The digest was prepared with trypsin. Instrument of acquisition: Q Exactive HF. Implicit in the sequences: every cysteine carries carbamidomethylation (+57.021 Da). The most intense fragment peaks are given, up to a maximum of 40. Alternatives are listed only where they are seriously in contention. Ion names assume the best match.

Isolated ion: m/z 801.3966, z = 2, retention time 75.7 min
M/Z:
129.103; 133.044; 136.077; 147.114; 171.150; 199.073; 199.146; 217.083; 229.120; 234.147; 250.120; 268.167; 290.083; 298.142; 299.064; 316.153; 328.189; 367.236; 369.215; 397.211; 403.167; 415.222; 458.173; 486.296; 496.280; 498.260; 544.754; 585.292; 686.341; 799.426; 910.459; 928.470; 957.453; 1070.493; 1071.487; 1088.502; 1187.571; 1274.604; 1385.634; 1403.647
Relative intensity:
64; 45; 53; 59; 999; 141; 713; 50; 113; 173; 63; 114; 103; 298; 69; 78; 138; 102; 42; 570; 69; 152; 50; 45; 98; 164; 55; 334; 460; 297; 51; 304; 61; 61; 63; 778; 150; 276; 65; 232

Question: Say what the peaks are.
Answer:
| m/z | ion |
|---|---|
| 147.114 | y1 +K |
| 234.147 | y2 +S |
| 397.211 | y3 +Y |
| 498.260 | y4 +T |
| 585.292 | y5 +S |
| 686.341 | y6 +T |
| 799.426 | y7 +L |
| 928.470 | y8 +E |
| 1088.502 | y9 +C |
| 544.754 | y9^2+ |
| 1187.571 | y10 +V |
| 1274.604 | y11 +S |
| 1403.647 | y12 +E |
| 199.146 | b2 +VV |
| 328.189 | b3 +E |
| 415.222 | b4 +S |
| 129.103 | y1-H2O |
| 910.459 | y8-H2O |
| 1070.493 | y9-H2O |
| 1385.634 | y12-H2O |
| 496.280 | b5-H2O |
| 171.150 | a2 |
| 199.073 | ES-H2O internal |
| 217.083 | ES internal |
| 229.120 | VE internal |
| 290.083 | CE internal |
| 298.142 | VES-H2O internal |
| 316.153 | VES internal |
| 403.167 | CEL internal |
| 133.044 | imm(C(cam)) |
| 136.077 | imm(Y) |

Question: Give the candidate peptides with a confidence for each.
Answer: VVESVCELTSTYSK
ID confidence: confident, 99%

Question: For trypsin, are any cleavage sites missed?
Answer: No, none.

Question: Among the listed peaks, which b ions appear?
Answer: b2, b3 and b4.